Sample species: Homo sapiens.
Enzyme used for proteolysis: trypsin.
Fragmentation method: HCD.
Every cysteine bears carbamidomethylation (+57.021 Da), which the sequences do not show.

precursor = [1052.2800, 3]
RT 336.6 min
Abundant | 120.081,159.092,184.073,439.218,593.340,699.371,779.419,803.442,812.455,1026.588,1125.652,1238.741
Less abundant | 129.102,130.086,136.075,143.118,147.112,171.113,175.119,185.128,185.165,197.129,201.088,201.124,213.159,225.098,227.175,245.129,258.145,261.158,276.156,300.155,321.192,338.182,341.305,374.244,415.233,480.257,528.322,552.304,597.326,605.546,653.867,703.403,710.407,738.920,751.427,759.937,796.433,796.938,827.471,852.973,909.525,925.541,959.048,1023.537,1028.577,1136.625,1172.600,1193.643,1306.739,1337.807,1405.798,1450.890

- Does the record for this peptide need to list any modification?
  No.

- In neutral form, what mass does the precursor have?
  The value is 3153.818 Da, the product of (m/z − 1.00728) and 3.

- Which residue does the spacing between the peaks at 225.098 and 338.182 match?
  The spacing comes out at 113.084. That corresponds to leucine or isoleucine (L/I), residue mass 113.084.

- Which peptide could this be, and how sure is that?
  SHLAALWPFLGIVAEVLVLVTIIFIYEK
How sure: 99%
Other contenders: -

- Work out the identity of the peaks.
  imm(F) 120.081, y(1)-H2O 129.102, y(1)-NH3 130.086, imm(Y) 136.075, int. LG-CO 143.118, y(1) 147.112, imm(W) 159.092, int. LG 171.113, int. LA 185.128, int. IV-CO 185.165, int. AE 201.088, int. VT 201.124, int. IV 213.159, b(2) 225.098, int. II 227.175, int. PF 245.129, y(2)-H2O 258.145, int. FL 261.158, y(2) 276.156, int. VAE 300.155, b(3) 338.182, int. IIF 374.244, int. PFLG 415.233, y(3) 439.218, b(5) 480.257, y(4) 552.304, b(6) 593.340, b(11)(2+) 597.326, b(12)(2+) 653.867, y(5) 699.371, b(13)(2+) 703.403, b(14)(2+) 738.920, a(7) 751.427, b(7) 779.419, b(15)(2+) 803.442, y(6) 812.455, b(16)(2+) 852.973, b(17)(2+) 909.525, y(7) 925.541, b(18)(2+) 959.048, b(9) 1023.537, y(8) 1026.588, y(9) 1125.652, b(10) 1136.625, b(11) 1193.643, y(10) 1238.741, b(12) 1306.739, y(11) 1337.807, b(13) 1405.798, y(12) 1450.890

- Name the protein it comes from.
  Basigin (BSG, P35613), residues 320 to 347.

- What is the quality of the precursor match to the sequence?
  The error is -2.0 ppm, given a calculated m/z of 1052.2821.

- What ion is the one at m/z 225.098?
  The signal at m/z 225.098 corresponds to b(2), namely the first 2 residues (SH), charge 1+.

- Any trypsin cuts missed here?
  Zero.